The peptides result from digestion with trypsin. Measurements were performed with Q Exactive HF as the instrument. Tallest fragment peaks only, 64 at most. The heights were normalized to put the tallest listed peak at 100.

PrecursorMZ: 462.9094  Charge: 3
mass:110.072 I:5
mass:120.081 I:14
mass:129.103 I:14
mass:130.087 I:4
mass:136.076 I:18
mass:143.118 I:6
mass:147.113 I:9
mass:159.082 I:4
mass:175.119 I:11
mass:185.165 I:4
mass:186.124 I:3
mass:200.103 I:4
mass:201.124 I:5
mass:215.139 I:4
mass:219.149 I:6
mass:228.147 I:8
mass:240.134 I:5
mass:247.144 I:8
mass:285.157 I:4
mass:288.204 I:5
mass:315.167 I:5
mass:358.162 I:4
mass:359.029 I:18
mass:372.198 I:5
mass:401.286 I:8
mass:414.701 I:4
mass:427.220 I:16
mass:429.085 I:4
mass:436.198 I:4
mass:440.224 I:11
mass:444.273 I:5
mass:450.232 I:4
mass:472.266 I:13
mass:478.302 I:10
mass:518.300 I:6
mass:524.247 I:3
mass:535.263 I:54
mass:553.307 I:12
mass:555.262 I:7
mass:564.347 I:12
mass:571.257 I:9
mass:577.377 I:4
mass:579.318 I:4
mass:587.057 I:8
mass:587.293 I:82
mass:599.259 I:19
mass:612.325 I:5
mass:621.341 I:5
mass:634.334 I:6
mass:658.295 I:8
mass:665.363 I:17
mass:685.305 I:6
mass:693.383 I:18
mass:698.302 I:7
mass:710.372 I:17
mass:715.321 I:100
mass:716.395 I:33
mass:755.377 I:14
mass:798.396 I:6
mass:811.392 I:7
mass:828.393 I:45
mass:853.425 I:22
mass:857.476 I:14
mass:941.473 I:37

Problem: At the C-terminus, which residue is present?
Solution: Arginine, written R.

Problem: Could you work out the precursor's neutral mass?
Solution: Subtract 1.00728 from the m/z and multiply the result by 3: 1385.706 Da.

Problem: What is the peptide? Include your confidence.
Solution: AQFVLLGSGHSDR (prob. 99%)

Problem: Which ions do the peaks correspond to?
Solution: 715.32 y7, 828.39 y8, 941.47 y9, 120.08 immonium F, 175.12 y1, 571.26 y5, 658.30 y6, 315.17 internal LGSG, 110.07 immonium H, 358.16 y7^2, 414.70 y8^2, 200.10 b2

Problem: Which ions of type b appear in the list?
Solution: b2.

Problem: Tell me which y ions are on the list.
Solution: y1, y5, y6, y7, y8 and y9.

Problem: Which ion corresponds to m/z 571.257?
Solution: The peak at m/z 571.257 is y5: the last 5 residues (GHSDR), charge 1+.